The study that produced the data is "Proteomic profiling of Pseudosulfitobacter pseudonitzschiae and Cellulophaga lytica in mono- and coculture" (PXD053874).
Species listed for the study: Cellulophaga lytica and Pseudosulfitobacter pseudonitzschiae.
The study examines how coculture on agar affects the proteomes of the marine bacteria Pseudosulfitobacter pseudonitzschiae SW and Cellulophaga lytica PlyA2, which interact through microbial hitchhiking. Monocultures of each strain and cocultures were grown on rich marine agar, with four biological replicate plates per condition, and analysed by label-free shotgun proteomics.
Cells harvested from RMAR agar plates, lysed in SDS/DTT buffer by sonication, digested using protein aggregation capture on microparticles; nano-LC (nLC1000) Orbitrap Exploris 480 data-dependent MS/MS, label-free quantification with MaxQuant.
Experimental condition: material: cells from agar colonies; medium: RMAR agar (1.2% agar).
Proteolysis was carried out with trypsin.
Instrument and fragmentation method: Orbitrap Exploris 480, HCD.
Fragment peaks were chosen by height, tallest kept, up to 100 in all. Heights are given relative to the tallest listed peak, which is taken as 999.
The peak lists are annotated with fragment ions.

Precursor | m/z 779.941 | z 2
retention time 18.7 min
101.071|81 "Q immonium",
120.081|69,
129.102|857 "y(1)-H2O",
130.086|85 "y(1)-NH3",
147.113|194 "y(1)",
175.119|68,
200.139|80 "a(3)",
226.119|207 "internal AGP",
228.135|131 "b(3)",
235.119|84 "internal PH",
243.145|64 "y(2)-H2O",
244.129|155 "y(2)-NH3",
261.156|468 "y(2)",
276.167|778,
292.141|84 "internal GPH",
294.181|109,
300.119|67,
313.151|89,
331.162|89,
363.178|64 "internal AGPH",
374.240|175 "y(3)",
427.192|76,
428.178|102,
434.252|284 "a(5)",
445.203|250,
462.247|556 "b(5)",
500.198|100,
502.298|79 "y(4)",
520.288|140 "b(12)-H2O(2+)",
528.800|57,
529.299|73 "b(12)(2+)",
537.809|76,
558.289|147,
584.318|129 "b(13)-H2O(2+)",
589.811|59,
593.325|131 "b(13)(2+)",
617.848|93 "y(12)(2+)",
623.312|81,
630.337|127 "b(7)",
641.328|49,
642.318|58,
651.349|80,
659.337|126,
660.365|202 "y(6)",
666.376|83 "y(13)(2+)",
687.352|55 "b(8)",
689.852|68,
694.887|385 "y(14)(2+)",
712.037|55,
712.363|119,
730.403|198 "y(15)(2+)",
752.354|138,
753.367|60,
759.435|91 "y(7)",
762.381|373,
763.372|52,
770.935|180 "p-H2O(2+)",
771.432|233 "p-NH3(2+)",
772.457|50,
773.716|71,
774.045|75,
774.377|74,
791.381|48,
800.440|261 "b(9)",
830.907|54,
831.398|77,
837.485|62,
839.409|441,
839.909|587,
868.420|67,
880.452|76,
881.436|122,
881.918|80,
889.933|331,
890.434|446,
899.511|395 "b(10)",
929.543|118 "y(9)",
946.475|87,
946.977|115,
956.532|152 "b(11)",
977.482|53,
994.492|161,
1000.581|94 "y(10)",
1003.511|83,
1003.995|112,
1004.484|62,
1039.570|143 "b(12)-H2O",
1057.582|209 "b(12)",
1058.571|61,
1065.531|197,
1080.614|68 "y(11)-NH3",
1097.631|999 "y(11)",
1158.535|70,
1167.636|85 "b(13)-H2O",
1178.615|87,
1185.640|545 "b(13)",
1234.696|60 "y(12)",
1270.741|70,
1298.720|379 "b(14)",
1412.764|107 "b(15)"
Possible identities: {"VAGPHPAGLVGTQINK": 0.99}
PTMs: none; Molecular formula: C69H115N21O20; Calculated monoisotopic mass: 1557.8627 Da; Backbone bonds with an ion: 15 of 15
Probably mixed in: SDKNITPSDAELANKENNTFK/3 at m/z 779.39, with y(2) 294.181, b(3) 331.162, b(4) 445.203, b(5) 558.289, y(5) 623.312, b(6) 659.337, y(6) 752.354, y(7) 880.452, y(8) 994.492, y(9) 1065.531, b(11) 1158.535, y(10) 1178.615